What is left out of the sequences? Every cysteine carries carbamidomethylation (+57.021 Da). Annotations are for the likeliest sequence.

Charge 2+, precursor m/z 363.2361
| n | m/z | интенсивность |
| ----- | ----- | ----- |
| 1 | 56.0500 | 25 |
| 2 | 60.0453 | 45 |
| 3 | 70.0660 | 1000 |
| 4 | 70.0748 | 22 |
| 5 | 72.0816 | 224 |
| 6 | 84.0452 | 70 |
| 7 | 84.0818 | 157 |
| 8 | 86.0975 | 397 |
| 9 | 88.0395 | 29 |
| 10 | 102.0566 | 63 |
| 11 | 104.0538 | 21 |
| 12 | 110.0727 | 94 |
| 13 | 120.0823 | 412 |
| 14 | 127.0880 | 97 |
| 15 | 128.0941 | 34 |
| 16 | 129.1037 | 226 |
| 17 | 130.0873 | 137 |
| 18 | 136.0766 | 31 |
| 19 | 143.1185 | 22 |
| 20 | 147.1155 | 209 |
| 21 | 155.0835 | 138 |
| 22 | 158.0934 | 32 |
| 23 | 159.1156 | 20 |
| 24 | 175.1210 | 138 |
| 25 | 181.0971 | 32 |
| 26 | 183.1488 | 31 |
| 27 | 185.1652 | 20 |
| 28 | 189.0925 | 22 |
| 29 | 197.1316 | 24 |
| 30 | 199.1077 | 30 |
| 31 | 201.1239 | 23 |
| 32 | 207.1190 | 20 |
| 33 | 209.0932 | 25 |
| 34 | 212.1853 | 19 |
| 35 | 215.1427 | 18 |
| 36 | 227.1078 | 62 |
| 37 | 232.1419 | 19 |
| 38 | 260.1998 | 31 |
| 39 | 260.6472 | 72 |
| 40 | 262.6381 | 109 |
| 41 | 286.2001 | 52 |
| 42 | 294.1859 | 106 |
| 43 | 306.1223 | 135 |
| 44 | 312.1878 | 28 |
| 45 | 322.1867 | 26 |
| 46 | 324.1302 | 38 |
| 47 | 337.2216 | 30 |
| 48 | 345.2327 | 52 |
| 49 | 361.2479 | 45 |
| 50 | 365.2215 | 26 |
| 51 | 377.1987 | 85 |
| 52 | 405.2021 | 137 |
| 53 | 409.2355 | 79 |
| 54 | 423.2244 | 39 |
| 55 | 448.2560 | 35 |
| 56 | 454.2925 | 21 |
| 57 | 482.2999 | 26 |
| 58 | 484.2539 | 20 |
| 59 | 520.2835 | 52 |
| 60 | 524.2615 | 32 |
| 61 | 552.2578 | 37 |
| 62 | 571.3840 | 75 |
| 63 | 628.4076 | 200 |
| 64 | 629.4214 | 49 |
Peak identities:
147.12 → y1 +K
260.20 → y2 +L
361.25 → y3 +T
571.38 → y5 +PL
286.20 → y5++
628.41 → y6 +G
155.08 → b2 +PG
365.22 → b4 +PL
129.10 → y1-H2O
130.09 → y1-NH3
448.26 → b5-H2O
127.09 → a2
197.13 → int. LT-H2O
215.14 → int. LT
70.07 → imm(P)
84.08 → imm(K-NH3)
86.10 → imm(L/I)
Possible identities:
  PGPLTLK (good)
Modifications: none
Theoretical neutral mass: 724.4483 Da
Error: +12.8 ppm
Matched intensity: 51%
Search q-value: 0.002
Protein: Zyxin (ZYX, Q15942)
Position in protein: 348-354
Organism: Homo sapiens
Cleavage: one end was not made by the enzyme
Order not shown by the fragments: P3-L4

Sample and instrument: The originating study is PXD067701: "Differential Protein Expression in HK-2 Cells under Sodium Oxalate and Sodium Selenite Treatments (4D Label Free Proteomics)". This one is from Homo sapiens. The sample: strain: HK-2; material: cells. The sample was digested using trypsin. Fragmentation: HCD; instrument: Q Exactive.